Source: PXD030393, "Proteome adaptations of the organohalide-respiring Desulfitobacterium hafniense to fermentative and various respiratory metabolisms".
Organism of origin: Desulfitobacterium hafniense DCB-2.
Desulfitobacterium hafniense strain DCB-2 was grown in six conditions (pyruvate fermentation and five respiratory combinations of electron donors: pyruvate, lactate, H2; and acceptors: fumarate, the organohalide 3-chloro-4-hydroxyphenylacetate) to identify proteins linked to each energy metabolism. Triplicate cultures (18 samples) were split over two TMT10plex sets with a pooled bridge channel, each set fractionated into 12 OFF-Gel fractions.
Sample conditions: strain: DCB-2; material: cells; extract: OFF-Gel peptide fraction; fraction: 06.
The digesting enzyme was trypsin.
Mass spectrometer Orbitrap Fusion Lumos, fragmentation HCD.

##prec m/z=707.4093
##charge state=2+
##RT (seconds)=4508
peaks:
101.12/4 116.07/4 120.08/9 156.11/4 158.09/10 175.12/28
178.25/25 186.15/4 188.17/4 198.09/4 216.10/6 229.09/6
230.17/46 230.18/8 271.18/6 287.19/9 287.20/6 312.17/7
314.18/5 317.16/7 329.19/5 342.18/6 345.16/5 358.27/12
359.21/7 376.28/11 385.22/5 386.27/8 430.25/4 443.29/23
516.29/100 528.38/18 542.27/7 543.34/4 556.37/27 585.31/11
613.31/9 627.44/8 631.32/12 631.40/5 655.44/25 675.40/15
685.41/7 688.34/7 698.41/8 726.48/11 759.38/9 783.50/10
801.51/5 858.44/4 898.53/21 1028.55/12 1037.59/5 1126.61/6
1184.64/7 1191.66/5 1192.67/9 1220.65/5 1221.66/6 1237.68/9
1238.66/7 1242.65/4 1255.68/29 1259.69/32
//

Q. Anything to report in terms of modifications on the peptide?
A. Affirmative: a TMT 6/10/11-plex tag on the N-terminus and deamidation on N8.

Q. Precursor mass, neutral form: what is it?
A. Using (m/z − 1.00728) × 2, the mass is 1412.804 Da.

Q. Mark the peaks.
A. y1 = 175.12; y5 = 516.29; y6 = 631.32; y7 = 688.34; y8 = 759.38; y9 = 858.44; y11 = 1028.55; b1 = 287.19; b2 = 386.27; b3 = 443.29; b4 = 556.37; b5 = 655.44; b6 = 726.48; b7 = 783.50; b8 = 898.53; b11 = 1126.61; y1-NH3 = 158.09; y2-NH3 = 271.18; y3-NH3 = 385.22; b12-H2O = 1221.66; a2 = 358.27; a4 = 528.38; a5 = 627.44; p-H2O^2+ = 698.41; internal GGN = 229.09; internal GGNI = 342.18; intact tag = 230.17

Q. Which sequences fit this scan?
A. (+229.16)-GVGLVAGN(+0.98)GGNIR
Confidence: very high, 99%

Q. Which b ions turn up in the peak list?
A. b1, b2, b3, b4, b5, b6, b7, b8 and b11.